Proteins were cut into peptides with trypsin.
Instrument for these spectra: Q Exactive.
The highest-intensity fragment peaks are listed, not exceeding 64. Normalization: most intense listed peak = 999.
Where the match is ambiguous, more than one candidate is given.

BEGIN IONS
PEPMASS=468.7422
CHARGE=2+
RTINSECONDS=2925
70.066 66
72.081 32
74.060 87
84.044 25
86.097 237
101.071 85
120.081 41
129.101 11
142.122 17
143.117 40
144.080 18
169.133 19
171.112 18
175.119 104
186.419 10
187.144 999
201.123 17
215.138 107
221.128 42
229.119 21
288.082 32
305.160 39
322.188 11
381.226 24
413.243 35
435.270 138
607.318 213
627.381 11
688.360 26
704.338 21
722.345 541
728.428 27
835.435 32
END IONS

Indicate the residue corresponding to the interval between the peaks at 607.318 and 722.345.
The difference is 115.027, which corresponds to aspartate (D), residue mass 115.027.

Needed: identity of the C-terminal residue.
Arginine, i.e. R.

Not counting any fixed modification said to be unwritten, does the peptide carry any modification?
None.

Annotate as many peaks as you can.
175.12: y1+ +R | 322.19: y2+ +F | 435.27: y3+ +L | 607.32: y5+ +GD | 722.35: y6+ +D | 835.44: y7+ +L | 215.14: b2+ +TL | 305.16: y2-NH3+ | 704.34: y6-H2O+ | 74.06: a1+ | 187.14: a2+ | 201.12: internal LD-CO | 229.12: internal LD | 288.08: internal DGD | 86.10: imm L/I | 120.08: imm F

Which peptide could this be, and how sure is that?
TLDGDLFR, 99%

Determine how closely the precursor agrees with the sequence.
Referenced to the computed m/z of 468.7429, the error is -1.5 ppm.

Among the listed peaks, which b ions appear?
b2.